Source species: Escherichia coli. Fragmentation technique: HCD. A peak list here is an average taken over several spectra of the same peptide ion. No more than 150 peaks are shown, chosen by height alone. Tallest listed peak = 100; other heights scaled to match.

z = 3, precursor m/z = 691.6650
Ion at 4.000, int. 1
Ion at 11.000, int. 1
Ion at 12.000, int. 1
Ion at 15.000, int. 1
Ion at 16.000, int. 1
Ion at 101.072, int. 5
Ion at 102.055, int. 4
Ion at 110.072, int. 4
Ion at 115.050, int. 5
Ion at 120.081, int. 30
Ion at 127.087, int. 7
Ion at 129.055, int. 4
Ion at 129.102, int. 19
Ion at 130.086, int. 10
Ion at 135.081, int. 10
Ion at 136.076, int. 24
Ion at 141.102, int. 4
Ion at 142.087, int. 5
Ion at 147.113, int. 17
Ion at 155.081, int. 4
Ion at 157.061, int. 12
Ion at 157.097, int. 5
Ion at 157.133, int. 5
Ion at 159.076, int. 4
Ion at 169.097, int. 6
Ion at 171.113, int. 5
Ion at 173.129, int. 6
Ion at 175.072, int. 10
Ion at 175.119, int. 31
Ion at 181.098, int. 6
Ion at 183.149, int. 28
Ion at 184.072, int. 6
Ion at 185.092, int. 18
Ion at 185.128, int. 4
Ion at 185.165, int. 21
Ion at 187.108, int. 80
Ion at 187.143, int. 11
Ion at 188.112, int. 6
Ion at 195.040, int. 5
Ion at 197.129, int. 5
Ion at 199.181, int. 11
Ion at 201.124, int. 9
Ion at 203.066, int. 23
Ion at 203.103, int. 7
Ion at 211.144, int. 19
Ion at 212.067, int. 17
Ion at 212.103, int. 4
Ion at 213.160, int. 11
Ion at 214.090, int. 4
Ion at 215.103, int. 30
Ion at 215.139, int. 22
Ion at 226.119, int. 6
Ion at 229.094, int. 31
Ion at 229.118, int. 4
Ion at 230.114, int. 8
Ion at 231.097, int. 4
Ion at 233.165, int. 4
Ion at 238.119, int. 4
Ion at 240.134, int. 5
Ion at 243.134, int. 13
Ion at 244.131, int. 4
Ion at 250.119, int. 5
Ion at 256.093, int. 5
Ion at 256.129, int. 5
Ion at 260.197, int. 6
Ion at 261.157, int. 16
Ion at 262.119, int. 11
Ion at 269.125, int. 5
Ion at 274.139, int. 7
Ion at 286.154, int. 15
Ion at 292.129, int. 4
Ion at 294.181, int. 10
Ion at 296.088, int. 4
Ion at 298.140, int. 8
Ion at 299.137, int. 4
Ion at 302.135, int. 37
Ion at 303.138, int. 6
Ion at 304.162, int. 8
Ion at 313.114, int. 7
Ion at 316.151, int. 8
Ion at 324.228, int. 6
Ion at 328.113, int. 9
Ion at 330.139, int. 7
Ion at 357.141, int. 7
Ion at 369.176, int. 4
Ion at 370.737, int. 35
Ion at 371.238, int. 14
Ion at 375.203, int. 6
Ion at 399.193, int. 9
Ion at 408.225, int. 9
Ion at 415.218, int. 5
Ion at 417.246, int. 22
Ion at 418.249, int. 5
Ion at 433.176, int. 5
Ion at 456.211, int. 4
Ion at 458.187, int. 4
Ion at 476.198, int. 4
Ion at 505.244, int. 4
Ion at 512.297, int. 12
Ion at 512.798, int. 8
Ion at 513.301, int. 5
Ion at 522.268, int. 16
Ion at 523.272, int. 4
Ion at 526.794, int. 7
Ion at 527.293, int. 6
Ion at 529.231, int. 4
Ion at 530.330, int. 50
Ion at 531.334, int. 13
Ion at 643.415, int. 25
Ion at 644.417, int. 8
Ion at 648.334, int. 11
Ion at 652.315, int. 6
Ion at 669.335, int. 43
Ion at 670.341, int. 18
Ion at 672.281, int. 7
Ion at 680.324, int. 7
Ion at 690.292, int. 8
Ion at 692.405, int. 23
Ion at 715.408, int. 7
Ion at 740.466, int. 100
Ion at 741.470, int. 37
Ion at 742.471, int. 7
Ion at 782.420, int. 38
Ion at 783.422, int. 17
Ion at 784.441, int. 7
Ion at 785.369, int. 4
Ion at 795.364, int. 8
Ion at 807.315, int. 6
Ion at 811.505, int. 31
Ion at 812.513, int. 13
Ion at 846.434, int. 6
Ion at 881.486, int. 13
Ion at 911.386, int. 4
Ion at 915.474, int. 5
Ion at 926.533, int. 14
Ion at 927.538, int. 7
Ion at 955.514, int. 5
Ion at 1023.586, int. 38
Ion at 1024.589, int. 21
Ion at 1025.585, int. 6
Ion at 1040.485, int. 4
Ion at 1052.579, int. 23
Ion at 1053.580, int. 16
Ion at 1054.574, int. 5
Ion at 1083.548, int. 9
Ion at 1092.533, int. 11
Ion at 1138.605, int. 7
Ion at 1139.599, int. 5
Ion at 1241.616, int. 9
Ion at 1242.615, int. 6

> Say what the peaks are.
102.055 -> immonium E; 175.119 -> y1; 187.108 -> a2; 188.112 -> a2 M+1; 215.103 -> b2; 286.154 -> y2-H2O; 298.140 -> b3-H2O; 304.162 -> y2; 316.151 -> b3; 324.228 -> internal-PII; 328.113 -> internal-DPD; 370.737 -> y6++; 371.238 -> y6++ M+1; 417.246 -> y3; 418.249 -> y3 M+1; 456.211 -> b5-H2O; 512.297 -> y9++; 512.798 -> y9++ M+1; 513.301 -> y9++ M+2; 530.330 -> y4; 531.334 -> y4 M+1; 643.415 -> y5; 644.417 -> y5 M+1; 672.281 -> b7-H2O; 740.466 -> y6; 741.470 -> y6 M+1; 742.471 -> y6 M+2; 785.369 -> b8-H2O; 811.505 -> y7; 812.513 -> y7 M+1; 926.533 -> y8; 927.538 -> y8 M+1; 1023.586 -> y9; 1024.589 -> y9 M+1; 1025.585 -> y9 M+2; 1138.605 -> y10; 1139.599 -> y10 M+1

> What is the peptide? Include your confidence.
DVTTGDTLC[Nitrosyl]DPDAPIILER, 99%

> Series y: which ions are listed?
y1, y2, y3, y4, y5, y6, y7, y8, y9 and y10.

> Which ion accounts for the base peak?
The signal at m/z 740.466 is annotated y6: the last 6 residues (PIILER), charge 1+.